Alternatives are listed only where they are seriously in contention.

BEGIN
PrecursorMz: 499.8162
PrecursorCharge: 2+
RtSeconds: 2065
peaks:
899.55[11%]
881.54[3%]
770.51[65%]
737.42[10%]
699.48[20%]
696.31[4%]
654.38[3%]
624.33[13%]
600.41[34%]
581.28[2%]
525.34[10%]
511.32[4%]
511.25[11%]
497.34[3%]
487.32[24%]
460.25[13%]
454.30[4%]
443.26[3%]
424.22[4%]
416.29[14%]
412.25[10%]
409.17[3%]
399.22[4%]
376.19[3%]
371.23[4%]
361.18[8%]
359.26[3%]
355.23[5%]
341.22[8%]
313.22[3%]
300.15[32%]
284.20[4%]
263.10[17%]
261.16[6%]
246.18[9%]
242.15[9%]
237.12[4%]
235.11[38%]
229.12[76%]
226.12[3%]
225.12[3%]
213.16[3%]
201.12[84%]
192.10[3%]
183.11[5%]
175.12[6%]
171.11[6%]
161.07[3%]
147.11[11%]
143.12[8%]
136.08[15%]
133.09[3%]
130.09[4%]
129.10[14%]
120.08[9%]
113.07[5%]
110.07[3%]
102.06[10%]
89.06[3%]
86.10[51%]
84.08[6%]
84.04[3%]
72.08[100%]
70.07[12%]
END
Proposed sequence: VEAVIAGLVK, high, 99%
Formula: C46H83N11O13 | Monoisotopic mass: 997.6172 Da | Share of listed intensity explained: 72% | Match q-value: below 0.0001 | Protein match: Ubiquitin-conjugating enzyme E2-18 kDa (NEZAVI_LOCUS9331, A0A9P0MPI1) | Observed mass: 997.618 Da | Order not shown by the fragments: none
Fragment annotation: immonium V at 72.08; immonium E-18 at 84.04; immonium K-17 at 84.08; immonium L/I at 86.10; immonium E at 102.06; y1-18 at 129.10; y1-17 at 130.09; AV-28 internal at 143.12; y1 at 147.11; AV internal at 171.11; a2 at 201.12; VI internal at 213.16; b2 at 229.12; IAG internal at 242.15; y2 at 246.18; AVI internal at 284.20; b3 at 300.15; VIAG internal at 341.22; AVIA internal at 355.23; y3 at 359.26; a4 at 371.23; b4 at 399.22; y4 at 416.29; y5 at 487.32; y6 at 600.41; y7 at 699.48; y8 at 770.51; y9-18 at 881.54; y9 at 899.55

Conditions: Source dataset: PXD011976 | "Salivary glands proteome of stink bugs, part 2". Source organism: Nezara viridula. The sample: material: salivary glands; sex and stage: mature female; extract: soluble protein extract, trypsin digest. The proteins had been digested by trypsin. Spectra were acquired on Q Exactive Plus.